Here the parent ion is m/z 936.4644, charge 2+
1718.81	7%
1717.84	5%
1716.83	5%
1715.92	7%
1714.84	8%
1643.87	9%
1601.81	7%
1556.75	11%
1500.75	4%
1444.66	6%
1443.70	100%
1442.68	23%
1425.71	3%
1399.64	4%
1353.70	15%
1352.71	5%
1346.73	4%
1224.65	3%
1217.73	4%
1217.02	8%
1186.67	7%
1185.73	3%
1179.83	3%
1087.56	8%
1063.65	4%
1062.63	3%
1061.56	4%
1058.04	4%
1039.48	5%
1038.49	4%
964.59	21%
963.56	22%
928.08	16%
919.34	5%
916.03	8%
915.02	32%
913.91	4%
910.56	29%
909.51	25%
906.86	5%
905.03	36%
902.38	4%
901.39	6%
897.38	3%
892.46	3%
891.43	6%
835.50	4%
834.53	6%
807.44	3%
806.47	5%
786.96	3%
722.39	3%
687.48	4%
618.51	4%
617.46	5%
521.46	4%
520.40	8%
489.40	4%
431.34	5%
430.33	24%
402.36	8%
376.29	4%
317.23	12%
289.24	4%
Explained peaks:
520.40,y4+
909.51,y7+ +PYE
1038.49,y8+ +E
1185.73,y9+ +F
1442.68,y11+ +PC[Carbamidomethyl]
317.23,b1+ +[TMT6plex]-S
430.33,b2+ +L
687.48,b4+ +PC[Carbamidomethyl]
834.53,b5+ +F
963.56,b6+ +E
1352.71,b9+ +PYE
891.43,y7-H2O+
1425.71,y11-NH3+
289.24,a1+
402.36,a2+
806.47,a5+
431.34,b2+ iso1
521.46,y4+ iso1
Hits:
1. [TMT6plex]-SLPC[Carbamidomethyl]FEPYEFTPR, 99%
PTMs: a TMT 6/10/11-plex tag on the N-terminus and carbamidomethylation on C4 | Molecular formula: C84[13C]4H127N18[15N]O24S | Intensity explained: 28% | Bonds covered: 6 of 12 | Organism: Homo sapiens | Neutral mass: 1870.914 Da

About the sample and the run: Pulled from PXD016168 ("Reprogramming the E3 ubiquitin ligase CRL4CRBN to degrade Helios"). Organism: Homo sapiens. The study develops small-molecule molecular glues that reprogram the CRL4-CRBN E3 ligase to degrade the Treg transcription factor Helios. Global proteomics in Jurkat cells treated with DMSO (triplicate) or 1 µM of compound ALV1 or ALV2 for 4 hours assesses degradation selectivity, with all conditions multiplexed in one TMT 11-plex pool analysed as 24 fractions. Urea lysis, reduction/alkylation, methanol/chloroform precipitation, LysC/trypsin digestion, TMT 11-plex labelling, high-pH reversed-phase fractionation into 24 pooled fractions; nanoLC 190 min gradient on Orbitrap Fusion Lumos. Experimental condition: run type: fraction series; strain: Jurkat; material: cells; health: T-cell acute lymphoblastic leukemia cell line; time: 4 hours; tmt channels: vehicle (DMSO) x3, ALV1 1 µM, ALV2 1 µM; fraction: 15. The digesting enzyme was trypsin. Fragmentation was carried out by CID, with Orbitrap Fusion Lumos as the instrument. Fragments were measured at unit resolution, so match them within 0.5 m/z.